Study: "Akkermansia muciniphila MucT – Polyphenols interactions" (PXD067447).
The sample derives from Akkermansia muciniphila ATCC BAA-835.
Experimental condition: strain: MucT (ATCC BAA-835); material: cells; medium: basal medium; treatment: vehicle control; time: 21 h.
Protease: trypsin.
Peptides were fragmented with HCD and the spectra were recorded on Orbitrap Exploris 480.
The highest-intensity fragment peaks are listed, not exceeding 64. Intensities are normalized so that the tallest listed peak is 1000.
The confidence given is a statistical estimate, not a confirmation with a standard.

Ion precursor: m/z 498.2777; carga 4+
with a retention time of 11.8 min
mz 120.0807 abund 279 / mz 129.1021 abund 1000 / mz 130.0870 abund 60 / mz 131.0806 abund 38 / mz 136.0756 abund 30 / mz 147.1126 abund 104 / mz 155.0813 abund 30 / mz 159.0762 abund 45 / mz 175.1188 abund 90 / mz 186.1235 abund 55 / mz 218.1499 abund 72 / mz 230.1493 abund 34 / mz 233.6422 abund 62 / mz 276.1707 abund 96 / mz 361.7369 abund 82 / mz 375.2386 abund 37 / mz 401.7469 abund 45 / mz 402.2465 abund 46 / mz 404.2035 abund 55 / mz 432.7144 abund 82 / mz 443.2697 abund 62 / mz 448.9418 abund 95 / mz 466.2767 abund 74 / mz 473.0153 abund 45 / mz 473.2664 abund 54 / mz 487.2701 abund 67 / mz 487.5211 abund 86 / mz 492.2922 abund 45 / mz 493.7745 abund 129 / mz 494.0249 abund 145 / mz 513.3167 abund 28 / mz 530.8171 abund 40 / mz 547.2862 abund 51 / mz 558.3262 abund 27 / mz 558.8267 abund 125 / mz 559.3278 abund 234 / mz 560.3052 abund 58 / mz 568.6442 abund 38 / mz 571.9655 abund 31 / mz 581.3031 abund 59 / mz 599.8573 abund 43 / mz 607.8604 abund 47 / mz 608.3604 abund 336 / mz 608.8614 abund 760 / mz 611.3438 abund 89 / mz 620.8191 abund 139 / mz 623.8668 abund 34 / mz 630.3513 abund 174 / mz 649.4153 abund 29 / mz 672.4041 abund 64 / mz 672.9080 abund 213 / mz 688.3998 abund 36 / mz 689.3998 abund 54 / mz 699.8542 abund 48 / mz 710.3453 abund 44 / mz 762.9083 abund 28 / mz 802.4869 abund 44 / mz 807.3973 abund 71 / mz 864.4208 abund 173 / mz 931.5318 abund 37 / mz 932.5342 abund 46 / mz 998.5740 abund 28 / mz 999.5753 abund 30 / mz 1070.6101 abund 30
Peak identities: 175.1188 y1 | 466.2767 y3 | 233.6422 y3^2 | 581.3031 y4 | 710.3453 y5 | 807.3973 y6 | 404.2035 y6^2 | 864.4208 y7 | 432.7144 y7^2 | 547.2862 y9^2 | 620.8191 y10^2 | 568.6442 y14^3 | 611.3438 y15^3 | 630.3513 y16^3 | 473.0153 y16^4 | 159.0762 b2 | 443.2697 b4 | 998.5740 b9 | 762.9083 b14^2 | 131.0806 a2 | 493.7745 parent-H2O^4 | 494.0249 parent-NH3^4 | 120.0807 imm. F | 136.0756 imm. Y | 473.2664 y16^4 iso1 | 999.5753 b9 iso1
Call: TGKRPPIFTKGPEDYKR
Conf.: 99%
Mods: none
Theoretical neutral mass: 1989.0796 Da
Precursor error: +1.1 ppm
Intensity explained: 33%
Cleavages seen: 13 of 16
From protein: Glycosyl hydrolase family 109 protein 1 (Amuc_0017, B2UL75)
Residues: 123-139
Species: Akkermansia muciniphila
Residues whose order the peaks leave open: P5-I7, Y15-K16
Likely interfering peptide: FKVGKELKDQVAK, charge 3, m/z 497.30; its peaks: 147.1126 y1 | 218.1499 y2 | 276.1707 b2 | 375.2386 b3 | 560.3052 y5 | 688.3998 y6 | 689.3998 b6 | 802.4869 b7